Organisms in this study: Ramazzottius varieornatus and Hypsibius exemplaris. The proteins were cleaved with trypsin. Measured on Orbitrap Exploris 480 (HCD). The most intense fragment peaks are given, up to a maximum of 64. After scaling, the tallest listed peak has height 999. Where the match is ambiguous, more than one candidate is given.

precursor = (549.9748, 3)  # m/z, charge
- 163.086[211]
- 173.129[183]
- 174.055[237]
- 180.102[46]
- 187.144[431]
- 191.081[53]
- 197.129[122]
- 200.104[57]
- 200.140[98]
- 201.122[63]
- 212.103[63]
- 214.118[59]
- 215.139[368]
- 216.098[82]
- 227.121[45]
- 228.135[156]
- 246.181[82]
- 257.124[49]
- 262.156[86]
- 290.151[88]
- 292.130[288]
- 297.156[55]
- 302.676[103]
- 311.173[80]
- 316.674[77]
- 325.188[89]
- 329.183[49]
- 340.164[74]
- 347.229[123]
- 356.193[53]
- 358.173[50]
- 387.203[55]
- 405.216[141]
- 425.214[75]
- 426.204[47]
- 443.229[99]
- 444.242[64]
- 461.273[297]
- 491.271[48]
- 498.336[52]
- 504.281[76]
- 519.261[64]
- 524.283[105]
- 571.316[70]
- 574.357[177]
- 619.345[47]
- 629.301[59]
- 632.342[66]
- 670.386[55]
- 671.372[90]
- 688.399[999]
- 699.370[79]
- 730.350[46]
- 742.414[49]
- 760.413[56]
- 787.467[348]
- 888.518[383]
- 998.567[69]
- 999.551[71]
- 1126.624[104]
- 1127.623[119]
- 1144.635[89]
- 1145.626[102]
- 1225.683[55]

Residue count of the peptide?
Length: 15 residues.

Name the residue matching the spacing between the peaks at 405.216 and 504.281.
Gap: 99.065 | Match: valine (V) | Residue mass: 99.068

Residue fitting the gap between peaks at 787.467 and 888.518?
Here the gap is 101.051, a match for threonine (T) with its residue mass of 101.048.

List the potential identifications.
ITW[+3.9949]VGAQTVNINTVK
Estimated probability: 90%
Alternatives: none

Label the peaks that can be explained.
y6+ (688.399), a2+ (187.144), y8+ (888.518), b2+ (215.139), y7+ (787.467), y4+ (461.273), internal TW[+3.9949] (292.130), internal TV-CO (173.129), y5+ (574.357), internal NI (228.135), b3+ (405.216), y3+ (347.229), b2-H2O+ (197.129), y11-H2O+ M+1 (1127.623), y11-H2O+ (1126.624), internal QTVN (443.229), internal NI-CO (200.140), y6-NH3+ (671.372), y11+ (1144.635), internal W[+3.9949]V (290.151), internal W[+3.9949]V-CO (262.156), y2+ (246.181), internal NT (216.098), internal QTV-H2O (311.173), b4+ (504.281), y9-NH3+ (999.551), y9-H2O+ (998.567), b6+ (632.342), y4-NH3+ (444.242), internal TV (201.122), internal VN (214.118), internal AQ (200.104), b3-H2O+ (387.203), y12-H2O+ (1225.683), y6-H2O+ (670.386), internal VGAQ (356.193), internal GAQT (358.173), internal GAQ (257.124), internal QTV (329.183)

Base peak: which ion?
mz=688.399; ion=y6+; description=the last 6 residues (NINTVK), charge 1+

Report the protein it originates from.
SEA domain-containing protein (RvY_16129-2, A0A1D1VXD7, Ramazzottius varieornatus), residues 439 to 453.